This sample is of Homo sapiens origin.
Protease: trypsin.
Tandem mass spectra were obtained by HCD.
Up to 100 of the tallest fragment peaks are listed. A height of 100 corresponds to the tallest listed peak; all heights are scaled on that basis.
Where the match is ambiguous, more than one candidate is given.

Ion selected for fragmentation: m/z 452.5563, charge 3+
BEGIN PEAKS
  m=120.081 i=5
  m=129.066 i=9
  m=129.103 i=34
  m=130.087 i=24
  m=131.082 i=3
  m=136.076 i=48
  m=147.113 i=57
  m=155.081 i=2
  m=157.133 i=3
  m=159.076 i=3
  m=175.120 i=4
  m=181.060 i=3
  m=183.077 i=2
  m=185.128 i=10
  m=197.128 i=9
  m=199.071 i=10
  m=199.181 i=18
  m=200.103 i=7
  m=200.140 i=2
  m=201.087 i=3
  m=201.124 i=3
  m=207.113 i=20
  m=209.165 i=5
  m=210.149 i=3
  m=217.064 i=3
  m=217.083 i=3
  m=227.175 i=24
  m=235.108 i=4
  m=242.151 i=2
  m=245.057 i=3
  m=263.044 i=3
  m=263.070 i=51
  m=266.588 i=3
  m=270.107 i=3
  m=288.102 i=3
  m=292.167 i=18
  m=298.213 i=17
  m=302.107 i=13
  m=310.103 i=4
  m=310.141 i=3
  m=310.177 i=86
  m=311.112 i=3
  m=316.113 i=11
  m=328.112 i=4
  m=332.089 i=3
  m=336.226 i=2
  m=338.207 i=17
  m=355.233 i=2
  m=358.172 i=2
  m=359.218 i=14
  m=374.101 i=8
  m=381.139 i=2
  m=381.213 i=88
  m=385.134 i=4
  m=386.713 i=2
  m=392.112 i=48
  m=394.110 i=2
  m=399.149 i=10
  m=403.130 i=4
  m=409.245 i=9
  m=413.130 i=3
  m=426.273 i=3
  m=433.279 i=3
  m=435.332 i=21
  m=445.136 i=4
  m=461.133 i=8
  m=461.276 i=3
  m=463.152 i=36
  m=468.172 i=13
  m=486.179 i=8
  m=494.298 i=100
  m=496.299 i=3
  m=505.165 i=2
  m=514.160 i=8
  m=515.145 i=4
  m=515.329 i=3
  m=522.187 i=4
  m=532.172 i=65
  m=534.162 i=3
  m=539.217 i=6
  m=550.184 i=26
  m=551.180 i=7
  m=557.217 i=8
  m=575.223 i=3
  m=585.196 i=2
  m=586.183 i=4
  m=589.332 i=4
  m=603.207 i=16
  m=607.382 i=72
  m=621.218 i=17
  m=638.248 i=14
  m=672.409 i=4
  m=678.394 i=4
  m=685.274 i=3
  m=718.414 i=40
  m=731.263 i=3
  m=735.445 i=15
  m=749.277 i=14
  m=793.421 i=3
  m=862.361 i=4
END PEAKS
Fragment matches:
- y(1)+ +K, 147.11
- y(2)+ +Y, 310.18
- y(3)+ +A, 381.21
- y(4)+ +L, 494.30
- y(5)+ +L, 607.38
- y(6)+ +Q, 735.45
- b(2)+ +M[Oxidation]D, 263.07
- b(3)+ +E, 392.11
- b(4)+ +A, 463.15
- b(5)+ +S, 550.18
- b(6)+ +A, 621.22
- b(7)+ +Q, 749.28
- b(8)+ +L, 862.36
- y(1)-H2O+, 129.10
- y(1)-NH3+, 130.09
- y(2)-H2O+, 292.17
- y(6)-NH3+, 718.41
- b(2)-CH4SO+, 199.07
- b(2)-H2O+, 245.06
- b(3)-CH4SO+, 328.11
- b(3)-H2O+, 374.10
- b(4)-CH4SO+, 399.15
- b(4)-H2O+, 445.14
- b(5)-H2O+, 532.17
- b(6)-CH4SO+, 557.22
- b(6)-H2O+, 603.21
- b(7)-H2O+, 731.26
- a(5)+, 522.19
- int AS-CO, 131.08
- int LA-CO, 157.13
- int AS, 159.08
- int EA-H2O, 183.08
- int LA, 185.13
- int LL-CO, 199.18
- int AQ, 200.10
- int EA, 201.09
- int AY-CO, 207.11
- int LL, 227.18
- int AY, 235.11
- int QL, 242.15
- int LLA, 298.21
- int DEA, 316.11
- int QLL, 355.23
- int ASAQ, 358.17
- int AQLL, 426.27
- int LLAY, 461.28
- imm. Y, 136.08
Peptide call: M[Oxidation]DEASAQLLAYK
Reliability: 99%
Runners-up: none found
Modified residues: oxidation on M1
Theoretical neutral mass: 1354.6439 Da
Matched intensity: 79%
Bond coverage: 10 of 11
Protein's organism: Homo sapiens